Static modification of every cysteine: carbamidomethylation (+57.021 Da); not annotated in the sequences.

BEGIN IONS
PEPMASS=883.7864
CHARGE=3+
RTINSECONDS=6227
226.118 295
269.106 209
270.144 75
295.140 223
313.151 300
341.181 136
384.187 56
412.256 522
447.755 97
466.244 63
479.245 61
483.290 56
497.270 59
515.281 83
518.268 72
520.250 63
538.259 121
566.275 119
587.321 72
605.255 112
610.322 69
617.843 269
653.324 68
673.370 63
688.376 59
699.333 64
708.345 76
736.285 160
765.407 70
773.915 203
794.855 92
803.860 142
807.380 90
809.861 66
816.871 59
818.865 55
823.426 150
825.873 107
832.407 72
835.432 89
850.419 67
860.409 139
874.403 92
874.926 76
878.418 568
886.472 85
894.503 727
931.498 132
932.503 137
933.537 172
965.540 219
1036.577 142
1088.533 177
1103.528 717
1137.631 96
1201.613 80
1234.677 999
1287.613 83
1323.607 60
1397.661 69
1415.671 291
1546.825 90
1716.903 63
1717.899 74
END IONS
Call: MHPISPGSAPQPSQPTAAPTAAAAPPAK
Match confidence: high
Other candidates: none
Elemental formula: C116H185N33O36S
Calculated mass: 2648.3381 Da
Error: -0.3 ppm
Intensity explained: 72%
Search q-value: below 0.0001
Residues the ladder does not order: M1-H2, P3-I4, P6-S8, P10-Q11, P12-S13, P19-A23, P25-K28
Annotation: 226.118 -> int(PQ); 269.106 -> b2; 270.144 -> int(PTA); 295.140 -> int(QPS-18); 313.151 -> int(QPS); 341.181 -> int(PTAA); 384.187 -> int(SAPQ); 412.256 -> y4; 447.755 -> y10^2+; 479.245 -> b4; 483.290 -> y5; 538.259 -> int(PQPSQ); 566.275 -> b5; 617.843 -> y14^2+; 699.333 -> b14-18^2+; 708.345 -> b14^2+; 765.407 -> y17-17^2+; 773.915 -> y17^2+; 807.380 -> b8; 850.419 -> a9; 860.409 -> b9-18; 878.418 -> b9; 886.472 -> y19^2+; 894.503 -> y10; 965.540 -> y11; 1036.577 -> y12; 1103.528 -> b11; 1137.631 -> y13; 1234.677 -> y14; 1287.613 -> b13; 1397.661 -> b14-18; 1415.671 -> b14; 1546.825 -> y17

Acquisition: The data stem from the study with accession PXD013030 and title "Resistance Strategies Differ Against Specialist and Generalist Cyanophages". The sample: organism: Synechococcus; treatment: uninfected. Proteins were cut into peptides with trypsin. Data were collected with HCD fragmentation on Q Exactive.